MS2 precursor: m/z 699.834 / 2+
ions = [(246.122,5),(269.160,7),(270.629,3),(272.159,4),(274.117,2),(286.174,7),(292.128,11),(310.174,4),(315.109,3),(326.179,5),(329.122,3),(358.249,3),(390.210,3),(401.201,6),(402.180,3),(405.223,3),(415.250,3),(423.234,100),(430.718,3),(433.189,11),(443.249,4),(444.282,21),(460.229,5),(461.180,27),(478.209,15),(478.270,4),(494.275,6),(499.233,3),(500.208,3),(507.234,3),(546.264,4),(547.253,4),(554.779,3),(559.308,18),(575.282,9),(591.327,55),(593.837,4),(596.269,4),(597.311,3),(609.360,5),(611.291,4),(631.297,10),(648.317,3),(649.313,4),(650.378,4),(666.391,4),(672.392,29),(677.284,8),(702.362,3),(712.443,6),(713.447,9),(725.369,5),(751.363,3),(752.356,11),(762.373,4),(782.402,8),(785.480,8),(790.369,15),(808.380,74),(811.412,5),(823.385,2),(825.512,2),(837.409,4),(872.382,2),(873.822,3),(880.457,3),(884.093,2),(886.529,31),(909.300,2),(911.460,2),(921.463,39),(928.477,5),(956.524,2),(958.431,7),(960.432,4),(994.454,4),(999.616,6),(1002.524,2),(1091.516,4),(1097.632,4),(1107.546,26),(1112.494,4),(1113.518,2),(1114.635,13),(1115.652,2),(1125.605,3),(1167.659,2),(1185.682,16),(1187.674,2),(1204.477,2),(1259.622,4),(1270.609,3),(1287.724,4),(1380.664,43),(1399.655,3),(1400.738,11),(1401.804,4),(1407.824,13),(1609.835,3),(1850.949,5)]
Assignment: QYWLGC(+57.02)PAPGHL (secure, 99%)
PTMs: carbamidomethylation on C6
Formula: C65H91N17O16S
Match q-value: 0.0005
Organism: Homo sapiens
Termini: one end was not made by the enzyme
Order not shown by the fragments: H11-L12
Marked peaks:
mz,ion
269.160,y2
326.179,y3
423.234,y4
494.275,y5
591.327,y6
751.363,y7
808.380,y8
921.463,y9
1107.546,y10
1270.609,y11
292.128,b2
478.209,b3
648.317,b5
405.223,y4-H2O
274.117,b2-H2O
461.180,b3-NH3
631.297,b5-NH3
958.431,b8-H2O
1112.494,b10-H2O
460.229,internal PAPGH

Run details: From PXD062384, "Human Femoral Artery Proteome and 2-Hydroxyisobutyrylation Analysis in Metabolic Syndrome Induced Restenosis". Sample origin: Homo sapiens. The protease used was trypsin. The instrument was timsTOF Pro. The software merged each recognised isotope cluster into one peak at charge 1.